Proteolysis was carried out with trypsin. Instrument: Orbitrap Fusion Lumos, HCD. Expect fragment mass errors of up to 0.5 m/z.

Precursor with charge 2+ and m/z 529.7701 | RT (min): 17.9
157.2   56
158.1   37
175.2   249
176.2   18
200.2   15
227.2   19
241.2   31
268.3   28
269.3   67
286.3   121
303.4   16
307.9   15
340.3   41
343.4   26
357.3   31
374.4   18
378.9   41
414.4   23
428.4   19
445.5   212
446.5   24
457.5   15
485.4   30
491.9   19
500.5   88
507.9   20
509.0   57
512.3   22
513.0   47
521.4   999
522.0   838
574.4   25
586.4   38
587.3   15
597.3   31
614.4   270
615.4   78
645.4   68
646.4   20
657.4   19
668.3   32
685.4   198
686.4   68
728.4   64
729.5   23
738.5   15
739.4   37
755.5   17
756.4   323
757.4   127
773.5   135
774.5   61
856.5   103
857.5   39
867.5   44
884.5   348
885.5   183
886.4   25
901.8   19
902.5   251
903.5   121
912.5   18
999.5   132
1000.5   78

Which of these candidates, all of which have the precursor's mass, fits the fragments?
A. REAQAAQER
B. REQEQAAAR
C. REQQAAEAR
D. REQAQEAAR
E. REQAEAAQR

Final answer: E, REQAEAAQR. Totals of matched b and y ions: 9 for A, 7 for B, 8 for C, 10 for D and 18 for E.

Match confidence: 99%
Matched peaks:
884.5: b8
756.4: b7
614.4: b5
902.5: y8
175.2: y1
445.5: y4
685.4: b6
773.5: y7
757.4: b7 isotope
286.3: b2
903.5: y8 isotope
856.5: a8
615.4: b5 isotope
645.4: y6
686.4: b6 isotope
269.3: b2-NH3
728.4: a7
774.5: y7 isotope
157.2: y1-H2O
867.5: b8-NH3
586.4: a5
739.4: b7-NH3
668.3: b6-NH3
597.3: b5-NH3
357.3: y3-NH3
485.4: b4
268.3: b2-H2O
574.4: y5
446.5: y4 isotope
414.4: b3
646.4: y6 isotope